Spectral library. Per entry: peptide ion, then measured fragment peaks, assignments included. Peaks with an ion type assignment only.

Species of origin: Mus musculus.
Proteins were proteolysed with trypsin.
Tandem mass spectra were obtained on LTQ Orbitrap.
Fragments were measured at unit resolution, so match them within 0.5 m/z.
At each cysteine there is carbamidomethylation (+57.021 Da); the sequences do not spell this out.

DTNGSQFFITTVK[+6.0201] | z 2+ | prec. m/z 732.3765
-----
454.2 25 y4
486.4 11 y8-H2O(2+)
567.4 14 y5
624.2 10 y11(2+)
714.6 100 y6
715.6 11 y6+i
723.6 39 parent-H2O(2+)
861.6 24 y7
862.6 10 y7+i
989.6 11 y8
1010.6 8 b9
1076.7 10 y9
1111.7 6 b10
1293.6 9 b12-H2O
-----
Confidence: 99%